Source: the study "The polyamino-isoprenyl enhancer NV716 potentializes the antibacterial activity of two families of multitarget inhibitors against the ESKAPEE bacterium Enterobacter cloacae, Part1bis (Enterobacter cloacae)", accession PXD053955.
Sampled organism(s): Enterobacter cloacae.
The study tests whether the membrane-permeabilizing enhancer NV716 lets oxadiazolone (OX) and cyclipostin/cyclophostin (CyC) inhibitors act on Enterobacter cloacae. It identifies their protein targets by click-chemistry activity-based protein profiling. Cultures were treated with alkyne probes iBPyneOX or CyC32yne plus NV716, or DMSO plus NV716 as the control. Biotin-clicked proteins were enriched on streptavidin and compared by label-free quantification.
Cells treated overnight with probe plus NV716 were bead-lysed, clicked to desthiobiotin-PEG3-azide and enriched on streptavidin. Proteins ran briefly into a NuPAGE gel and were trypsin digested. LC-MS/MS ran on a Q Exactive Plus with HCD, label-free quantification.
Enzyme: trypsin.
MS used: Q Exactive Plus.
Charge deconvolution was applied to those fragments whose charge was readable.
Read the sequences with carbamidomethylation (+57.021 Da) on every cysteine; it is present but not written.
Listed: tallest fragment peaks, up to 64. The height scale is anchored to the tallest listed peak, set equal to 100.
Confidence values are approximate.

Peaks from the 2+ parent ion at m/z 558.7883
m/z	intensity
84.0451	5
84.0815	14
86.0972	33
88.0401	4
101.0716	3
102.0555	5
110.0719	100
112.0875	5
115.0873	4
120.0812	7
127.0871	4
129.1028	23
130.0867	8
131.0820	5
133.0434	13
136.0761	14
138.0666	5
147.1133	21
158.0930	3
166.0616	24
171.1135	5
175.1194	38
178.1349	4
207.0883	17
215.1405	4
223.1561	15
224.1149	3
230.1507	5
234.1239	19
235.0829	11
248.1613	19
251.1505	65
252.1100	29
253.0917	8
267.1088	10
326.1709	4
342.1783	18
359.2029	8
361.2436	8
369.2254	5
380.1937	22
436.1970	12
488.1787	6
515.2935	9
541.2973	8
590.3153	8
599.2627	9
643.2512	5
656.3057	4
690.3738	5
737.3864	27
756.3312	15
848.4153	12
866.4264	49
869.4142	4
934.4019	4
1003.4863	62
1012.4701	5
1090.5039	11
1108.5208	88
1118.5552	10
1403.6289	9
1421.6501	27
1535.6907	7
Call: LHEFGGDITK
Confidence in the match: 0.99
Alternative assignments: n/a
PTMs: none; Molecular formula: C50H77N13O16; Calculated mass: 1115.5611 Da; Precursor error: +0.8 ppm; Explained intensity: 54%; Bonds covered: 7 of 9; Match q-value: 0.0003; Neutral mass: 1115.562 Da; Order not shown by the fragments: G5-D7
Identified fragments: 110.0719 is H immonium, 251.1505 is b(2), 1003.4863 is y(9), 866.4264 is y(8), 86.0972 is L/I immonium, 737.3864 is y(7), 129.1028 is y(1)-H2O, 380.1937 is b(3), 147.1133 is y(1), 248.1613 is y(2), 223.1561 is a(2), 756.3312 is b(7), 84.0815 is K-NH3 immonium, 848.4153 is y(8)-H2O, 267.1088 is internal HE, 130.0867 is y(1)-NH3, 361.2436 is y(3), 590.3153 is y(6), 120.0812 is F immonium, 102.0555 is E immonium, 230.1507 is y(2)-H2O, 84.0451 is E-H2O immonium, 88.0401 is D immonium, 869.4142 is b(8), 215.1405 is internal IT